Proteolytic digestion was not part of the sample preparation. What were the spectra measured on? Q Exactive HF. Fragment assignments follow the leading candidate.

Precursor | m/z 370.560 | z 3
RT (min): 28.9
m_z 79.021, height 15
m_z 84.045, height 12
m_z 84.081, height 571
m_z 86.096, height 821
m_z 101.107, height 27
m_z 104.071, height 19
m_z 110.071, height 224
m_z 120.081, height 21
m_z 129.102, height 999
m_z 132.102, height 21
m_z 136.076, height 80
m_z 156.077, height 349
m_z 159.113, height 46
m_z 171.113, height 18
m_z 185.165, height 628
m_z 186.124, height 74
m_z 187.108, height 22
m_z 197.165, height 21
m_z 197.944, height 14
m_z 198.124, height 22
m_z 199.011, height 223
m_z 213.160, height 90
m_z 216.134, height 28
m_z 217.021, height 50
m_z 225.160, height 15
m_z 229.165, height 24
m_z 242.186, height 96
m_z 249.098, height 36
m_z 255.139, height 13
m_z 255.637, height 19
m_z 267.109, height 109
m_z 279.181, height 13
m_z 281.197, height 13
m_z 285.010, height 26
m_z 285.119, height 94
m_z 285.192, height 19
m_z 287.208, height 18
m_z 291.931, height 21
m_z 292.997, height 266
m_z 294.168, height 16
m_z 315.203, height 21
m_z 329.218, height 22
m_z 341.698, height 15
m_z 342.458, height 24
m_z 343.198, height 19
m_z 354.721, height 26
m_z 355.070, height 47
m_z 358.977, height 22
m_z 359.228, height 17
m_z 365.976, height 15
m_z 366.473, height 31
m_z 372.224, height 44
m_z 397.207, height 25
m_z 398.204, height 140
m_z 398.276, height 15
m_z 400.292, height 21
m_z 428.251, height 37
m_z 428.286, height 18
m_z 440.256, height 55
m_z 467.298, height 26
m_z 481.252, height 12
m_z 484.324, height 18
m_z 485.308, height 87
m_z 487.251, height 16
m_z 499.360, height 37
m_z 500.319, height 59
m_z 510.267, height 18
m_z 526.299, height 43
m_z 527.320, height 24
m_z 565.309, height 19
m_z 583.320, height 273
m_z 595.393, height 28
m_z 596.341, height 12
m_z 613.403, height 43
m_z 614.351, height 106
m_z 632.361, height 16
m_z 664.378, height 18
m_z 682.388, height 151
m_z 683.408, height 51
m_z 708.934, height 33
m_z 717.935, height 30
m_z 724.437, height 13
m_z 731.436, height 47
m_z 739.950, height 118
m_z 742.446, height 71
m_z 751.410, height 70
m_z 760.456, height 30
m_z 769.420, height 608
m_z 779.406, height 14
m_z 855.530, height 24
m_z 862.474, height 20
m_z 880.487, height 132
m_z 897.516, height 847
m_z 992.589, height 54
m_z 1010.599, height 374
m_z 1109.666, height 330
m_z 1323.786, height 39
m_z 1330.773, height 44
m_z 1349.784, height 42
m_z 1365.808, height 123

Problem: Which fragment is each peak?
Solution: 156.077: y1 | 285.119: y2 | 398.204: y3 | 526.299: y4 | 583.320: y5 | 682.388: y6 | 341.698: y6^2+ | 769.420: y7 | 897.516: y8 | 1010.599: y9 | 213.160: b2 | 428.286: b4 | 267.109: y2-H2O | 255.139: y4-NH3^2+ | 565.309: y5-H2O | 664.378: y6-H2O | 751.410: y7-H2O | 880.487: y8-NH3 | 440.256: y8-H2O^2+ | 992.589: y9-H2O | 185.165: a2 | 400.292: a4 | 1109.666: prec | 159.113: internal SV-CO | 186.124: internal GK | 187.108: internal SV | 198.124: internal KS-H2O | 216.134: internal KS | 242.186: internal IK | 285.192: internal VGK | 315.203: internal KSV | 329.218: internal IKS | 372.224: internal KSVG | 398.276: internal VGKI | 428.251: internal GKIE | 84.045: imm. E-H2O | 84.081: imm. K-NH3 | 86.096: imm. L/I | 101.107: imm. K | 110.071: imm. H

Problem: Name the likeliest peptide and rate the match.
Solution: VIKSVGKIEH
Match probability: 99%

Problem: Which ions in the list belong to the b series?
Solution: b2 and b4.